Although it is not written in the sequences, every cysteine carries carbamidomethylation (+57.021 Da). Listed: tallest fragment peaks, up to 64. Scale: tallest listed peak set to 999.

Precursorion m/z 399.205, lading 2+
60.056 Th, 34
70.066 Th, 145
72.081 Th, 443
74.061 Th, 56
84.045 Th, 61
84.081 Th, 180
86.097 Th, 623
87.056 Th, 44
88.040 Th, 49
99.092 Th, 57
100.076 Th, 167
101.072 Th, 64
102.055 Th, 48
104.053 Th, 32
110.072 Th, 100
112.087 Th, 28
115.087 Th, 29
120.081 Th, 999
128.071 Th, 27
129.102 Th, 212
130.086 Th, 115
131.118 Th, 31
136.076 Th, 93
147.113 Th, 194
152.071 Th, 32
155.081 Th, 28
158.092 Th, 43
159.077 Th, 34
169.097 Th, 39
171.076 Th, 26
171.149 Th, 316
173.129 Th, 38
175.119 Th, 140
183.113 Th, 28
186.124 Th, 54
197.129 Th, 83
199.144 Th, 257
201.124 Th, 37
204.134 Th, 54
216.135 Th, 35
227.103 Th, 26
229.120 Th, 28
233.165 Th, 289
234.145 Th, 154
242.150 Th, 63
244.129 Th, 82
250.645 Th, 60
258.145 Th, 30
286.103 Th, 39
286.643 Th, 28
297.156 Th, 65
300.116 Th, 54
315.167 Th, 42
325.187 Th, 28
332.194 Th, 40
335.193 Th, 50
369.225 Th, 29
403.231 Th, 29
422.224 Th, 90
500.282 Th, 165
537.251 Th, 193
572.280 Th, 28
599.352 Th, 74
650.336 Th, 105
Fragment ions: 147.113 = y(1) | 234.145 = y(2) | 335.193 = y(3) | 422.224 = y(4) | 537.251 = y(5) | 650.336 = y(6) | 129.102 = y(1)-H2O | 130.086 = y(1)-NH3 | 216.135 = y(2)-H2O | 233.165 = a(2) | 201.124 = LD-CO internal | 229.120 = LD internal | 74.061 = imm(T) | 84.081 = imm(K-NH3) | 86.097 = imm(L/I) | 88.040 = imm(D) | 120.081 = imm(F)
Proposed peptide: FLDSTSK - very strong, 99%
Modifications: none | Share of listed intensity explained: 50% | Bonds covered: 6 of 6 | Source protein: Guanyl-specific ribonuclease pgl-1 (pgl-1, Q9TZQ3) | Protein positions: 412-418 | Organism: Caenorhabditis elegans | Neutral mass: 796.395 Da | Order not fixed by the main ion series: none

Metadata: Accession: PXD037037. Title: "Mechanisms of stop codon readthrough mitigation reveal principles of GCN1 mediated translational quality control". Species listed for the study: Caenorhabditis elegans and Homo sapiens. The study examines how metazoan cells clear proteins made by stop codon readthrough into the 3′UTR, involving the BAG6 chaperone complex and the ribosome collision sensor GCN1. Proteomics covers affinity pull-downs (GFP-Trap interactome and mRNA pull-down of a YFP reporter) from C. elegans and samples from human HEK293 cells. The proteins had been digested by trypsin. The instrument was Q Exactive HF, and the fragmentation method was HCD.